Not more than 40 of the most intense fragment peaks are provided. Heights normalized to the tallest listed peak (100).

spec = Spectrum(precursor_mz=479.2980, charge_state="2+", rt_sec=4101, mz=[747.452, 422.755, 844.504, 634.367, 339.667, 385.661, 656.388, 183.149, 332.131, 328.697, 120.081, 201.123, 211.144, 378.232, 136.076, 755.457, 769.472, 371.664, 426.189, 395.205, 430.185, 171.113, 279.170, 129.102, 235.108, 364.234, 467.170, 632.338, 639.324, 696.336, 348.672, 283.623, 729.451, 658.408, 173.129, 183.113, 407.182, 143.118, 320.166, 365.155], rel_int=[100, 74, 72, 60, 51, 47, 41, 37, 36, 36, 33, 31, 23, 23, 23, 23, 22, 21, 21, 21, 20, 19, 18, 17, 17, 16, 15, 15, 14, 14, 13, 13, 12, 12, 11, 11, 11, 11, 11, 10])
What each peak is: {"634.367": "y(6)", "747.452": "y(7)", "844.504": "y(8)", "422.755": "y(8)^2", "211.144": "b(2)", "769.472": "b(7)", "171.113": "y(2)-H2O", "183.149": "a(2)", "656.388": "int(PLARFA)", "120.081": "Imm-F"}
Putative IDs: {"LPLARFAVA": 0.99}
Modifications: none
Molecular formula: C46H76N12O10
Theoretical neutral mass: 956.5807 Da
Precursor error: +0.7 ppm
Matched intensity: 45%
Bond coverage: 4 of 8
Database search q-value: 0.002
From protein: Phospholipase D2 (PLD2, O14939)
Location: 124-132
Organism: Homo sapiens
Neutral mass: 956.581 Da
Order not fixed by the main ion series: A4-A7, V8-A9

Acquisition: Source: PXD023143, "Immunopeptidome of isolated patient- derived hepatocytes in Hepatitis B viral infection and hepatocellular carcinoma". Species: Homo sapiens. Sample conditions: extract: HLA-I bound peptides (immunoprecipitation). Keep in mind that nobody digested this sample with a protease before measuring it. MS instrument: Orbitrap Fusion Lumos | fragmentation: HCD.